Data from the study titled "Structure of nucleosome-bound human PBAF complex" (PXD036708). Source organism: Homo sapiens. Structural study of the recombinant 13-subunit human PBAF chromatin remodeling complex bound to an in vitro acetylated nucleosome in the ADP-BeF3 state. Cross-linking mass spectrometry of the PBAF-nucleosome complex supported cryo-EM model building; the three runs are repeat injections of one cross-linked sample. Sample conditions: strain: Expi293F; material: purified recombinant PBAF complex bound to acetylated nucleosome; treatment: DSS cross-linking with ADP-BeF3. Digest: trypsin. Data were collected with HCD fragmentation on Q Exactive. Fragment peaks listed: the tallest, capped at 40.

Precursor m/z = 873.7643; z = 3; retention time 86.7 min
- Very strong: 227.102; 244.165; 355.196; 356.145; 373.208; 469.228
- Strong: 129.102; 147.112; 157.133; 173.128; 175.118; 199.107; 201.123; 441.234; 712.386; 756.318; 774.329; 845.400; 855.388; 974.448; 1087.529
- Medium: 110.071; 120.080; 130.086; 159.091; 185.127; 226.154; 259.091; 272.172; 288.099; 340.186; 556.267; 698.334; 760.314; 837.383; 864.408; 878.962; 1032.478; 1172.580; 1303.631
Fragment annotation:
- 147.11: y1
- 244.17: y2
- 373.21: y3
- 712.39: y6
- 201.12: b2
- 1172.58: b10
- 878.96: b15^2
- 129.10: y1-H2O
- 130.09: y1-NH3
- 226.15: y2-H2O
- 355.20: y3-H2O
- 173.13: a2
- 199.11: int PE-CO
- 227.10: int PE
- 340.19: int PEI
- 469.23: int PEIE
- 120.08: imm. F
Putative peptide: SLVQNNC[+57.0215]LSRPNIFLC[+47.9847]PEIEPK
Confidence: about even